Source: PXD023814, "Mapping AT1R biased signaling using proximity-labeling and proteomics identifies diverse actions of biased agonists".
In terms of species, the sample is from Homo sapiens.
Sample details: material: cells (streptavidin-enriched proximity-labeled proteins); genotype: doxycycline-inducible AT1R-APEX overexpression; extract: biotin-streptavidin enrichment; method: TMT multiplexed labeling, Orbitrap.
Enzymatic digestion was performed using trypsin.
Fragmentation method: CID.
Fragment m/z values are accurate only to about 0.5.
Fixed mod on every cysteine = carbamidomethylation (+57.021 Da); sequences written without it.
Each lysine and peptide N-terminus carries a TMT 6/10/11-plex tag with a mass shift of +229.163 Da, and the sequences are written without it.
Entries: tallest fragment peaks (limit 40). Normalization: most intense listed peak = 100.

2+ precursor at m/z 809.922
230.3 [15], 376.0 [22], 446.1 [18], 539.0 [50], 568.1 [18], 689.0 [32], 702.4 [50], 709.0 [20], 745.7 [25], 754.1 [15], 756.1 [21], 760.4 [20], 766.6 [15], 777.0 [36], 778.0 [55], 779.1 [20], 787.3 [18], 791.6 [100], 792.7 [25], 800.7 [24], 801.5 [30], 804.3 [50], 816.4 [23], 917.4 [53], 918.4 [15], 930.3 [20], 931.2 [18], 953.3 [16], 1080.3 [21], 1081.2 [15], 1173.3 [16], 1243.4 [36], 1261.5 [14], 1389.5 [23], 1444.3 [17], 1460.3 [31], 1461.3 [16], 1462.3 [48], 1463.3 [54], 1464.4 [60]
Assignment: SENEDIYYK
ID confidence: 0.99
Modified residues: only the fixed ones | Monoisotopic mass: 1617.8292 Da | Bond coverage: 6 of 8 | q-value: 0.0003 | From protein: Adhesion G protein-coupled receptor L2 (ADGRL2, O95490) | Location: 1400-1408 | Order taken from the database: S1-E2, N3-E4
Matched peaks: 376.0 y_1, 539.0 y_2, 702.4 y_3, 930.3 y_5, 1173.3 y_7, 446.1 b_2, 689.0 b_4, 804.3 b_5, 917.4 b_6, 1080.3 b_7, 1243.4 b_8, 800.7 p-H2O²⁺, 918.4 b_6 M+1, 1081.2 b_7 M+1